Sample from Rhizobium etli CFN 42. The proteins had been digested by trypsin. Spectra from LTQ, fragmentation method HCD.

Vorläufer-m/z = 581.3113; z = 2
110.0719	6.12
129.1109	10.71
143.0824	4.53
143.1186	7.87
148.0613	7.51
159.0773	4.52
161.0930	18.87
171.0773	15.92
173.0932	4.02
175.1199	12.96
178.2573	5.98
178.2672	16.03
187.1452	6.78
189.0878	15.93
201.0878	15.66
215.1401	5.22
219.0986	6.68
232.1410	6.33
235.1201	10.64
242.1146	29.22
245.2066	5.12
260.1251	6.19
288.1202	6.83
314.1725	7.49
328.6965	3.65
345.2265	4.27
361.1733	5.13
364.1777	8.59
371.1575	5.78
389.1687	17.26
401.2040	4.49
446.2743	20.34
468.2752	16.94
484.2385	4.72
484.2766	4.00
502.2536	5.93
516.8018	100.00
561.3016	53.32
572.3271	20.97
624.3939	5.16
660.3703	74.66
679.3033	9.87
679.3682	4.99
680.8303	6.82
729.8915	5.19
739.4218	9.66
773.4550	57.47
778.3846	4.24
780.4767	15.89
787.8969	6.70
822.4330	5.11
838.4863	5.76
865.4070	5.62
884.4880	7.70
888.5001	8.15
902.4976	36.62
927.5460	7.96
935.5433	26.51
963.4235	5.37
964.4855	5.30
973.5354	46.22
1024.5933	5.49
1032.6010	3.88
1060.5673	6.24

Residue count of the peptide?
Residue count: 11.

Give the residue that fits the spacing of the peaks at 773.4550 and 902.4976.
The gap equals 129.0426 and corresponds to glutamate (E), which has a residue mass of 129.0426.

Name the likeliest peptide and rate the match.
#1 TSAELVDTLGR, very strong

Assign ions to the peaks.
660.3703 -> y(6); 773.4550 -> y(7); 561.3016 -> y(5); 973.5354 -> y(9); 902.4976 -> y(8); 242.1146 -> b(3)-H2O; 446.2743 -> y(4); 161.0930 -> a(2); 389.1687 -> b(4); 189.0878 -> b(2); 171.0773 -> b(2)-H2O; 201.0878 -> internal-AE; 175.1199 -> y(1); 884.4880 -> y(8)-H2O; 314.1725 -> internal-AEL; 288.1202 -> internal-SAE; 187.1452 -> internal-TL-CO; 232.1410 -> y(2); 1060.5673 -> y(10); 260.1251 -> b(3); 502.2536 -> b(5); 371.1575 -> b(4)-H2O; 215.1401 -> internal-TL; 361.1733 -> a(4); 484.2385 -> b(5)-H2O; 159.0773 -> internal-SA; 401.2040 -> internal-SAEL; 345.2265 -> y(3); 173.0932 -> internal-AE-CO

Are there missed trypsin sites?
The peptide contains none.